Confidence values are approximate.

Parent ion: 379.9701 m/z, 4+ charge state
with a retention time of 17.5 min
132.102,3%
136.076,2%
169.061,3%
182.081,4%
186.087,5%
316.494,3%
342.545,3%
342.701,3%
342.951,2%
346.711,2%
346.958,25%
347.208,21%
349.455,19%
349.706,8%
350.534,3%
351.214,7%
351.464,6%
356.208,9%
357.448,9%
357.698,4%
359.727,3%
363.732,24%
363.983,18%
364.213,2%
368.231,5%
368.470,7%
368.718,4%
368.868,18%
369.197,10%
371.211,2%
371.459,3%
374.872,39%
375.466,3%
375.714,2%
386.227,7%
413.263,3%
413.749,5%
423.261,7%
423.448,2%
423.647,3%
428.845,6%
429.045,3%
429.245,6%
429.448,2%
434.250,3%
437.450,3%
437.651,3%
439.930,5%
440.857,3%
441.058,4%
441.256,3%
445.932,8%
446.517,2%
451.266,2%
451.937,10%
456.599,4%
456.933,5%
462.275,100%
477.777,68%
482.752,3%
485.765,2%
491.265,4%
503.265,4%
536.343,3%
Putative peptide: DQRKKPNNIKLY, probability 50%
Precursor neutral mass: 1515.851 Da
Assignments: Y immonium = 136.076 | y1 = 182.081 | y11++++ = 351.214 | y11++++ 13C = 351.464 | precursor-H2O++++ = 375.466 | precursor-NH3++++ = 375.714 | y3 = 423.261 | b7++ = 434.250 | b11+++ = 445.932 | b8-NH3++ = 482.752 | b8++ = 491.265 | y4 = 536.343

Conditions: Sample organism: Chlamydomonas reinhardtii. Sample details: run type: fraction series; strain: UTEX 90; material: whole-cell native extract; treatment: DSSO crosslinking (0.5 mM, 1 hour); extract: size exclusion chromatography fraction of native extract; fraction: SEC fraction 14. The proteins were cleaved with chymotrypsin. Spectra were acquired by CID fragmentation; the instrument was Orbitrap Fusion Lumos.